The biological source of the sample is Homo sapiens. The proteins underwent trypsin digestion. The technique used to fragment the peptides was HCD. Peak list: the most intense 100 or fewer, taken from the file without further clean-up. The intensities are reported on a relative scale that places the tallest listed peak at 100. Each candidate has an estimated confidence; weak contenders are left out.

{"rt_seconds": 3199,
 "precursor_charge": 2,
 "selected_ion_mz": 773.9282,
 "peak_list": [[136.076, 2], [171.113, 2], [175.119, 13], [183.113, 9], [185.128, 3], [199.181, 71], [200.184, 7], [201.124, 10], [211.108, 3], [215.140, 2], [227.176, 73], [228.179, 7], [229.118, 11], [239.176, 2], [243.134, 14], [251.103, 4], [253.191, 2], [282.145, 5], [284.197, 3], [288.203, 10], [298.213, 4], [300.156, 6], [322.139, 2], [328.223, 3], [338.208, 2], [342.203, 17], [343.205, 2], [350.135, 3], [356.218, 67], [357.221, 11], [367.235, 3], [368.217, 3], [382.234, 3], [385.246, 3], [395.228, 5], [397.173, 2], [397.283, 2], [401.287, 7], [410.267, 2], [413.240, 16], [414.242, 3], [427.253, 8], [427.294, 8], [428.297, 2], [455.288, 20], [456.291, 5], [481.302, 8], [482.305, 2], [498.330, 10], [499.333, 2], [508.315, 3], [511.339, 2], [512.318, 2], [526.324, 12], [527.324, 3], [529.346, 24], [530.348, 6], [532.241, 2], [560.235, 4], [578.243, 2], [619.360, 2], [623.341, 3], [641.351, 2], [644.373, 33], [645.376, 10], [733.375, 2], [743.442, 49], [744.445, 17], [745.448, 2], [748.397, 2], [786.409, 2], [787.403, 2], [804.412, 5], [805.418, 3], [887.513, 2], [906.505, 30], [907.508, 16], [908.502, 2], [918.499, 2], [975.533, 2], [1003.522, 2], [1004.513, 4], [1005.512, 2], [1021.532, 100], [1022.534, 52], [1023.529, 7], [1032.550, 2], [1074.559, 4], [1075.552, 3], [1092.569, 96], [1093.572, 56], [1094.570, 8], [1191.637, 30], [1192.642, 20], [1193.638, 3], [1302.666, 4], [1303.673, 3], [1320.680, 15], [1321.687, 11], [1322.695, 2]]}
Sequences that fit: {"LLEVAN[Deamidated]YVDQLLR": "firm"}
Molecular formula: C70H115N17O22 | Calculated mass: 1545.8403 Da | Precursor error: +1.0 ppm | Cleavages seen: 11 of 12 | From protein: Disintegrin and metalloproteinase domain-containing protein 33 (ADAM33, Q9BZ11) | Measured neutral mass: 1545.842 Da | Residues whose order the peaks leave open: none
Peak identities:
136.076	Imm-Y
171.113	internal-VA
175.119	y1+
199.181	a2+
200.184	a2+ M+1
201.124	internal-EV-CO
211.108	internal-EV-H2O
215.140	internal-LE-CO
227.176	b2+
228.179	b2+ M+1
229.118	internal-EV
243.134	internal-LE
282.145	internal-EVA-H2O
288.203	y2+
300.156	internal-EVA
328.223	a3+
338.208	b3-H2O+
342.203	internal-LEV
343.205	internal-LEV M+1
350.135	internal-AN[Deamidated]Y
356.218	b3+
357.221	b3+ M+1
401.287	y3+
413.240	internal-LEVA
414.242	internal-LEVA M+1
427.294	a4+
428.297	a4+ M+1
455.288	b4+
456.291	b4+ M+1
498.330	a5+
499.333	a5+ M+1
508.315	b5-H2O+
511.339	y4-H2O+
512.318	y4-NH3+
526.324	b5+
527.324	b5+ M+1
529.346	y4+
530.348	y4+ M+1
623.341	b6-H2O+
641.351	b6+
644.373	y5+
645.376	y5+ M+1
743.442	y6+
744.445	y6+ M+1
745.448	y6+ M+2
786.409	b7-H2O+
804.412	b7+
805.418	b7+ M+1
906.505	y7+
907.508	y7+ M+1
1003.522	y8-H2O+
1004.513	y8-NH3+
1005.512	y8-NH3+ M+1
1021.532	y8+
1022.534	y8+ M+1
1023.529	y8+ M+2
1074.559	y9-H2O+
1092.569	y9+
1093.572	y9+ M+1
1094.570	y9+ M+2
1191.637	y10+
1192.642	y10+ M+1
1193.638	y10+ M+2
1302.666	y11-H2O+
1303.673	y11-H2O+ M+1
1320.680	y11+
1321.687	y11+ M+1
1322.695	y11+ M+2